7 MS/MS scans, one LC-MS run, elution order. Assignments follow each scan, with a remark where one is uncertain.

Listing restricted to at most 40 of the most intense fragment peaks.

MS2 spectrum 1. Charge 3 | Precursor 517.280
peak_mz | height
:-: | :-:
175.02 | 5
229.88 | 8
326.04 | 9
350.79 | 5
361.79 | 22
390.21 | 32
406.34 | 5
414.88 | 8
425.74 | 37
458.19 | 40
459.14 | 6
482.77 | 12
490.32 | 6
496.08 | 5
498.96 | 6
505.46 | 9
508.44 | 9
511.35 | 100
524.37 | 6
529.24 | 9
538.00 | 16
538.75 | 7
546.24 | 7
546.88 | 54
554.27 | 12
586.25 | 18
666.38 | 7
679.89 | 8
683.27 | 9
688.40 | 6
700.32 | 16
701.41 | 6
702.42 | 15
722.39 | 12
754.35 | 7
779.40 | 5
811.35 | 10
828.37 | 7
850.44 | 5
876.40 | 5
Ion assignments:
  175.02 y1
  458.19 y4
  229.88 y4++
  529.24 y5
  586.25 y6
  700.32 y7
  350.79 y7++
  828.37 y9
  414.88 y9++
  498.96 y11++
  554.27 b4
  722.39 b6
  361.79 b6++
  779.40 b7
  390.21 b7++
  850.44 b8
  425.74 b8++
  482.77 b9++
  546.88 b11++
  688.40 b14++
  683.27 y7-NH3
  754.35 y8-NH3
  811.35 y9-NH3
  538.00 b11-H2O++
  459.14 y4 iso1
  701.41 y7 iso1
First choice: (tmt)-GPP(ox)GPAGANGAP(ox)GLR (70%)

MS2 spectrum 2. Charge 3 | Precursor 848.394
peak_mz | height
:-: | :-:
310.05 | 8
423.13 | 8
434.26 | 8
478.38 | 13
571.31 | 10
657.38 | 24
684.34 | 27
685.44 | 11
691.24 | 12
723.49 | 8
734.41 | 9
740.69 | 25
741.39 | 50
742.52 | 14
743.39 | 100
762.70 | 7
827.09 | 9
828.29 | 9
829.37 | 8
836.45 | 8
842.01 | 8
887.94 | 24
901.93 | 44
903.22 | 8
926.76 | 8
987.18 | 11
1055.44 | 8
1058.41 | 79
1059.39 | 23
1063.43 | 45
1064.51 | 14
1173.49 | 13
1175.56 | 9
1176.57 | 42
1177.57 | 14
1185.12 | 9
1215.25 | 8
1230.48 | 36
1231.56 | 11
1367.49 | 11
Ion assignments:
  571.31 y5
  741.39 y7
  1058.41 y10
  1173.49 y11
  1230.48 y12
  1367.49 y13
  684.34 y13++
  740.69 y14++
  842.01 y16++
  926.76 y18++
  1055.44 y21++
  434.26 b2
  691.24 b5
  1063.43 b9
  1176.57 b10
  657.38 b11++
  743.39 b13++
  828.29 b15++
  901.93 b16++
  987.18 b18++
  1185.12 b22++
  734.41 b13-H2O++
  742.52 y7 iso1
  1059.39 y10 iso1
  1064.51 b9 iso1
  1177.57 b10 iso1
  1231.56 y12 iso1
First choice: (tmt)-GFP(ox)GSP(ox)GSDIHGDP(ox)GFP(ox)GPP(ox)GER (70%); else (tmt)-GFP(ox)GSP(ox)GSDIHGDP(ox)GFP(ox)GP(ox)PGER (5%)
The doubt is over which residue is modified.

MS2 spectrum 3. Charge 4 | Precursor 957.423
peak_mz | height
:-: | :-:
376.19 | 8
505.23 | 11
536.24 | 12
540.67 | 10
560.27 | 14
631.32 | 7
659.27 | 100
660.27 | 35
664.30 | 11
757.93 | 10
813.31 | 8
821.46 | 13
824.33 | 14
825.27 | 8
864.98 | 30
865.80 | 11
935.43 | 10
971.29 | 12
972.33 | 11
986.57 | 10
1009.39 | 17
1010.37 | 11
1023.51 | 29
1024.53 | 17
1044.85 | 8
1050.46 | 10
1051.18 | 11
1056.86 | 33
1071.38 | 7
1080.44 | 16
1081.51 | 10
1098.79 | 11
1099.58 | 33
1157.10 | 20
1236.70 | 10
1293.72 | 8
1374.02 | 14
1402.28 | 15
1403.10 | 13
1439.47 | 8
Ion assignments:
  376.19 y1
  536.24 y2
  664.30 y3
  824.33 y4
  1009.39 y6
  505.23 y6++
  1080.44 y7
  821.46 y12++
  864.98 y13++
  986.57 y16++
  1050.46 y17++
  1098.79 y18++
  1236.70 y20++
  1293.72 y21++
  1402.28 y23++
  560.27 b3
  659.27 b4
  813.31 b6
  1023.51 b8
  757.93 b12++
  935.43 y5-NH3
  631.32 a4
  540.67 y7++ or b9++
  1374.02 y22++ or b24++
  660.27 b4 iso1
  825.27 y4 iso1
  1010.37 y6 iso1
  1024.53 b8 iso1
  1081.51 y7 iso1
First choice: (tmt)-DSQVPGPIGC(cam)NC(cam)DPQGSVSSQC(cam)DAAGQC(cam)QC(cam)K(tmt) with an M+1 precursor (85%)
Chemical formula: C145[13C]8H247N45[15N]2O57S5 | Taxon: Homo sapiens

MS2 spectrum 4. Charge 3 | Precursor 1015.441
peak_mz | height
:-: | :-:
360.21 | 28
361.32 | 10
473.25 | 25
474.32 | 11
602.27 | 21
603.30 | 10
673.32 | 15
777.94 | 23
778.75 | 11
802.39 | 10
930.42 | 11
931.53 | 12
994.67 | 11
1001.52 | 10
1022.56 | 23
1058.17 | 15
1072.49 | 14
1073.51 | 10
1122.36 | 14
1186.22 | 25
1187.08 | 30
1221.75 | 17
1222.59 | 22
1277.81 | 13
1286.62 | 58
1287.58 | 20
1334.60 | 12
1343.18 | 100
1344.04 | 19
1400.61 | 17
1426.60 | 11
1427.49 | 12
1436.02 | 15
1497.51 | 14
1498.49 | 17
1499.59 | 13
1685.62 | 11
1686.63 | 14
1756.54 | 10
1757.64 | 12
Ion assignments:
  360.21 y3
  473.25 y4
  602.27 y5
  673.32 y6
  802.39 y7
  930.42 y8
  1001.52 y9
  1072.49 y10
  1287.58 y12
  1427.49 b10
  1498.49 b11
  1686.63 b13
  1757.64 b14
  1022.56 b17++
  1058.17 b18++
  1122.36 b19++
  1286.62 b22++
  1343.18 b23++
  1436.02 b25++
  931.53 y18-H2O++
  1426.60 b25-H2O++
  361.32 y3 iso1
  474.32 y4 iso1
  603.30 y5 iso1
  1073.51 y10 iso1
  1499.59 b11 iso1
First choice: (tmt)-Q(deam)DDADQDM(ox)MMAGMASQAAQEAEINAR (35%); else (tmt)-QDDADQDM(ox)MMAGMASQAAQEAEINAR with an M+1 precursor (30%); else (tmt)-Q(deam)DDADQDMM(ox)MAGMASQAAQEAEINAR (15%); else (tmt)-Q(deam)DDADQDMMM(ox)AGMASQAAQEAEINAR (10%)
Taxon: Homo sapiens

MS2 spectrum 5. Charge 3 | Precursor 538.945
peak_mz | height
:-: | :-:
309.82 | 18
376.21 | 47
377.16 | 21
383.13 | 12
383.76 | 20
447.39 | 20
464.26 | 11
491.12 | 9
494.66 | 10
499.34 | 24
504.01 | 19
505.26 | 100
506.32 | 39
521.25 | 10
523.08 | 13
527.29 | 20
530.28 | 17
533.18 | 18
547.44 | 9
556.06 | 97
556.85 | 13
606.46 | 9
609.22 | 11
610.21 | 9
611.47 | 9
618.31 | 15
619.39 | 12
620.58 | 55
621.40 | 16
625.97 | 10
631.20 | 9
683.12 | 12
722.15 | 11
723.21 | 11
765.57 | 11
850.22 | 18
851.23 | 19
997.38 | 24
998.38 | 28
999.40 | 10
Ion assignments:
  376.21 y1
  505.26 y2
  618.31 y3
  309.82 y3++
  765.57 y4
  447.39 y5++
  504.01 y6++
  625.97 y8++
  683.12 y9++
  609.22 b5
  722.15 b6
  850.22 b7
  997.38 b8
  499.34 b8++
  556.06 b9++
  620.58 b10++
  533.18 p-H2O+++
  506.32 y2 iso1
First choice: SYNDELQFLEK(tmt) (99%)
Chemical formula: C70[13C]4H112N15[15N]O24 | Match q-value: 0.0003 | Taxon: Homo sapiens

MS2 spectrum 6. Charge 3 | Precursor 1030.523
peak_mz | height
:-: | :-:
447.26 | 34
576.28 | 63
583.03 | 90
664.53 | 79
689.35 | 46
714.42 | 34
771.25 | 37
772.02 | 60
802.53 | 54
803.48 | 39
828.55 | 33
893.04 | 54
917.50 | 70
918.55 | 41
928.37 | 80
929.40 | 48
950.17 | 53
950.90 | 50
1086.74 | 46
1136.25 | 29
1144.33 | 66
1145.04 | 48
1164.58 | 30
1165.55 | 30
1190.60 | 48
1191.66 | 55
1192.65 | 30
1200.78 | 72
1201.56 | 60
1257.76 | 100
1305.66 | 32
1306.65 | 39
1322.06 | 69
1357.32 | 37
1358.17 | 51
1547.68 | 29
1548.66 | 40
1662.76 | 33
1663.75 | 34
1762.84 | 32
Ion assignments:
  447.26 y2
  576.28 y3
  689.35 y4
  802.53 y5
  917.50 y6
  1190.60 y8
  1305.66 y9
  1547.68 y11
  1662.76 y12
  714.42 b11++
  772.02 b12++
  893.04 b14++
  950.90 b15++
  1144.33 b18++
  1257.76 b20++
  1322.06 b21++
  918.55 y6 iso1
  1663.75 y12 iso1
First choice: (tmt)-EGLGVN(deam)EVHYVDNQDC(cam)IDLIEAK(tmt) (60%); else (tmt)-EGLGVNEVHYVDNQ(deam)DC(cam)IDLIEAK(tmt) (15%); else (tmt)-EGLGVNEVHYVDN(deam)QDC(cam)IDLIEAK(tmt) (10%)
The doubt is over which residue is modified.
Taxon: Homo sapiens

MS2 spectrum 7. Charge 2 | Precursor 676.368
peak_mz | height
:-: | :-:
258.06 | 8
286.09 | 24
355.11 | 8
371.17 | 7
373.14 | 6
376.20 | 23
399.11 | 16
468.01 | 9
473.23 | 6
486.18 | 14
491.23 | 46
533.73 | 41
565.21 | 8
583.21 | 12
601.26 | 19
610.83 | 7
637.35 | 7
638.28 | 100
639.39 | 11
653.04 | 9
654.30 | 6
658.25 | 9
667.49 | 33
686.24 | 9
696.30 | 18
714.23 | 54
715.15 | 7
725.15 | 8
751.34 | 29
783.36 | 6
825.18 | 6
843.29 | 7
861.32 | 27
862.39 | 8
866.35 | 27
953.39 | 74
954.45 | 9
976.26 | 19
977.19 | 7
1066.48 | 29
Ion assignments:
  376.20 y1
  491.23 y2
  638.28 y3
  751.34 y4
  866.35 y5
  953.39 y6
  1066.48 y7
  533.73 y7++
  286.09 b3
  399.11 b4
  486.18 b5
  601.26 b6
  714.23 b7
  861.32 b8
  976.26 b9
  473.23 y2-H2O
  583.21 b6-H2O
  696.30 b7-H2O
  843.29 b8-H2O
  258.06 a3
  371.17 a4
  686.24 a7
  667.49 p-H2O++
  639.39 y3 iso1
  715.15 b7 iso1
  862.39 b8 iso1
  954.45 y6 iso1
  977.19 b9 iso1
First choice: DGIISDIFDK(tmt) (99%)
Chemical formula: C58[13C]4H99N12[15N]O20 | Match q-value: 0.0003 | Taxon: Homo sapiens

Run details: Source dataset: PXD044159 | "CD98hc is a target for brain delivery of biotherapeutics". In terms of species, the sample is from Homo sapiens. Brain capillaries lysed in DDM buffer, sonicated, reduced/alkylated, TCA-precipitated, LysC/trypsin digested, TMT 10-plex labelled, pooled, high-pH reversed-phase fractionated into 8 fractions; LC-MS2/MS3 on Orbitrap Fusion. Peptides were produced with trypsin as the protease. The peptide ions were fragmented by CID; the mass spectrometer was Orbitrap Fusion. Low-resolution MS/MS; allow 0.5 m/z on fragment masses.